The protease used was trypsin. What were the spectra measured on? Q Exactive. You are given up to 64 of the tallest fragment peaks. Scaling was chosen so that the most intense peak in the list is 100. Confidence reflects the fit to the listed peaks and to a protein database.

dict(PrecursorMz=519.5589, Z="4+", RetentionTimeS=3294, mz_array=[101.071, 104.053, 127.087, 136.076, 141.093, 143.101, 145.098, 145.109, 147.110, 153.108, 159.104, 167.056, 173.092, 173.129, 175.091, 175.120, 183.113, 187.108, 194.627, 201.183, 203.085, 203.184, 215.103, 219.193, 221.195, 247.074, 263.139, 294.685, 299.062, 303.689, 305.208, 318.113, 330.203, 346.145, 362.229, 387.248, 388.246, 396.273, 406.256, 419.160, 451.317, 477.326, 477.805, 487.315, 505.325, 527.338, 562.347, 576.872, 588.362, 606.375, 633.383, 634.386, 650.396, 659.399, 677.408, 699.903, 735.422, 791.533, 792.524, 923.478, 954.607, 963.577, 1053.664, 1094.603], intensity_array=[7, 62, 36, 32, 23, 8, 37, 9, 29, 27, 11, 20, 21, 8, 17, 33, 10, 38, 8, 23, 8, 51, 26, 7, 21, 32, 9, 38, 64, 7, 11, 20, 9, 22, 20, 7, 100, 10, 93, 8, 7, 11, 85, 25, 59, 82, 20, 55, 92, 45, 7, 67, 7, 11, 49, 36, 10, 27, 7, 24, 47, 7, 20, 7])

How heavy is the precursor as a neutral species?
Mass (neutral) 2074.206 Da, computed as (m/z − 1.00728) × 4.

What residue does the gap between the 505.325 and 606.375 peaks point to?
The residue mass of threonine (T) is 101.048, which matches the gap of 101.050.

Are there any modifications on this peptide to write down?
Yes - an iTRAQ 8-plex tag on the N-terminus and an iTRAQ 8-plex tag on K12.

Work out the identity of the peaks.
y1 +R	175.12
y4 +ALK(+304.21)	791.53
y4++	396.27
y5 +Y	954.61
y5++	477.81
y6 +V	1053.66
y6++	527.34
y7++ +V	576.87
y8++ +D	634.39
y9++ +M	699.90
y10++ +A	735.42
b1 +(+304.21)-T	406.26
b2 +V	505.33
b3 +T	606.38
b4 +A	677.41
b6 +MD	923.48
b2-H2O	487.32
b3-H2O	588.36
b4-H2O	659.40
a2	477.33
internal TA-CO	145.10
internal TA	173.09
internal AM-CO	175.09
internal DV-CO	187.11
internal AM	203.09
internal DV	215.10
internal MD	247.07
internal VY	263.14
internal AMD	318.11
internal MDV	346.15
internal TAMD	419.16
imm. M	104.05
imm. Y	136.08

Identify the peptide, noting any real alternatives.
(+304.21)-TVTAMDVVYALK(+304.21)R
ID confidence: 99%

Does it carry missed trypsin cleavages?
Uncut after K12; total 1.